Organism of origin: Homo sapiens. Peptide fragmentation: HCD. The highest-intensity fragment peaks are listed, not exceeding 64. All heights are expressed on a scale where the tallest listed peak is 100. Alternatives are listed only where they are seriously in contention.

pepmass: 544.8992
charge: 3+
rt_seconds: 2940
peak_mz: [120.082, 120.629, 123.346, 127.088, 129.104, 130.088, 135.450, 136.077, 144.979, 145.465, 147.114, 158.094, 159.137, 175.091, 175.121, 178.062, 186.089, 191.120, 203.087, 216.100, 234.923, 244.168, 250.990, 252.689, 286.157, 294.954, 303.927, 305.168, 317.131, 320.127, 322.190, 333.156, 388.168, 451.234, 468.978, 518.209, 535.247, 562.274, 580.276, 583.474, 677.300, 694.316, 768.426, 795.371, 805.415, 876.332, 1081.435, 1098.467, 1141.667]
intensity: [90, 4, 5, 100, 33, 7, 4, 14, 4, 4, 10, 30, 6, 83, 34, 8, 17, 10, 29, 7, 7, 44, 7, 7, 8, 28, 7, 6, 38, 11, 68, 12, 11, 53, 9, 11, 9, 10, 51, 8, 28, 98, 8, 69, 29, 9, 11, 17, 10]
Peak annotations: 175.12 = y1 +R | 322.19 = y2 +F | 451.23 = y3 +E | 580.28 = y4 +E | 694.32 = y5 +N | 795.37 = y6 +T | 1098.47 = y9 +GDM | 203.09 = b2 +AM | 317.13 = b3 +N | 388.17 = b4 +A | 158.09 = y1-NH3 | 305.17 = y2-NH3 | 677.30 = y5-NH3 | 1081.44 = y9-NH3 | 518.21 = b5-NH3 | 175.09 = a2 | 186.09 = internal-NA | 216.10 = internal-TN | 320.13 = internal-FGD | 333.16 = internal-NAF | 120.08 = imm(F)
Rank 1: AMNAFGDMTNEEFR
Confidence: secure, 99%
Matched intensity: 65%
Taxon: Homo sapiens
Precursor neutral mass: 1631.676 Da